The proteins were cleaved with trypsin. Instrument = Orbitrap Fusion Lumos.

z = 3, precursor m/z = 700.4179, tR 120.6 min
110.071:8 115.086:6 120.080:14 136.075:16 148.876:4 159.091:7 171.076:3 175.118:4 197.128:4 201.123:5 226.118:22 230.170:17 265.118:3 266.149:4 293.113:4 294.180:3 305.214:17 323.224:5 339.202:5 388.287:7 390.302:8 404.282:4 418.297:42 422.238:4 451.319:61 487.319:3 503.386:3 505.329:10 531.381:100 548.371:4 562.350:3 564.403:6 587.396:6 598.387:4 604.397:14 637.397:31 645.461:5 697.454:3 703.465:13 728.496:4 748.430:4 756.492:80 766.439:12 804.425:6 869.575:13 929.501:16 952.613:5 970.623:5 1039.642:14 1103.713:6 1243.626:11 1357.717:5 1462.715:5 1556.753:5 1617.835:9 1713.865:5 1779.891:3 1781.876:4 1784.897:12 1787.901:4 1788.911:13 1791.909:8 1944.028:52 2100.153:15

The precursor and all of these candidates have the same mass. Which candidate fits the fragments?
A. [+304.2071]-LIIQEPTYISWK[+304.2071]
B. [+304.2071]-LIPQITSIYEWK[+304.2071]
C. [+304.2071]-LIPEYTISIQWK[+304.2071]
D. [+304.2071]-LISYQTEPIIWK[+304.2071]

B = [+304.2071]-LIPQITSIYEWK[+304.2071]. How many b and y ions does each candidate match? 4 for A, 9 for B, 4 for C and 4 for D.

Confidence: 0.99
Annotated peaks:
136.075	imm(Y)
159.091	imm(W)
201.123	int SI
226.118	int PQ
265.118	int YE-CO
293.113	int YE
305.214	cleaved tag
339.202	int IPQ
390.302	a1
418.297	b1
451.319	y1
503.386	a2
531.381	b2
637.397	y2
728.496	a4
748.430	y3-H2O
756.492	b4
766.439	y3
869.575	b5
929.501	y4
952.613	b6-H2O
970.623	b6
1039.642	b7-H2O